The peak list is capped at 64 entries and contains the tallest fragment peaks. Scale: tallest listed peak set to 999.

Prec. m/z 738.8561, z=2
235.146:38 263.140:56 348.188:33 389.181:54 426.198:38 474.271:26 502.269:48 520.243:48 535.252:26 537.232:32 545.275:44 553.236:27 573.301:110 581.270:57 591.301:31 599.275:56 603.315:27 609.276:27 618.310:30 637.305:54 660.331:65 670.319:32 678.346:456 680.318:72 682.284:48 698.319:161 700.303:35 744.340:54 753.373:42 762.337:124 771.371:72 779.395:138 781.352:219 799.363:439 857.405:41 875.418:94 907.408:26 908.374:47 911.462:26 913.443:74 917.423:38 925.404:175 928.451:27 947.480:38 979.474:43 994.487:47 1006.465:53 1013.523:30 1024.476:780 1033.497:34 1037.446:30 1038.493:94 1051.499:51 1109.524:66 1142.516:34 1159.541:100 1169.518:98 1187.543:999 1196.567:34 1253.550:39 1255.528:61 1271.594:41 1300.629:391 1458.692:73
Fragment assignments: 678.346 = y6; 779.395 = y7; 994.487 = y10; 1051.499 = y11; 263.140 = b2; 426.198 = b3; 698.319 = b7; 799.363 = b8; 1024.476 = b10; 1187.543 = b11; 1300.629 = b12; 660.331 = y6-H2O; 1033.497 = y11-H2O; 1196.567 = y12-H2O; 609.276 = b6-H2O; 781.352 = b8-H2O; 1006.465 = b10-H2O; 1169.518 = b11-H2O; 235.146 = a2; 670.319 = a7; 771.371 = a8; 1159.541 = a11; 389.181 = internal-PQY; 502.269 = internal-PQYL; 573.301 = internal-PQYLA
Matches: {"VYYGGSATPQYLAS": 0.99}
Elemental formula: C68H97N15O22
Bonds covered: 8 of 13
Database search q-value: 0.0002
Neutral mass: 1475.698 Da
Termini: one end was not made by the enzyme

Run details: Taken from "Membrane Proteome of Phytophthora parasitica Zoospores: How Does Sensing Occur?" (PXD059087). The sample derives from Phytophthora nicotianae. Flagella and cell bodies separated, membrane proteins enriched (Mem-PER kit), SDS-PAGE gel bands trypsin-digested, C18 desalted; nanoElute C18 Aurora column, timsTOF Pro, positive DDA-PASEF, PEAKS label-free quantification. Sample details: material: zoospore cell body membrane fraction; time: zoospore stage; medium: V8 liquid medium, then 2% water agar for 7 days, zoospores released in water; extract: membrane-enriched (Mem-PER), SDS-PAGE gel band in-gel tryptic digest. The proteins were cleaved with trypsin. Instrument | timsTOF Pro.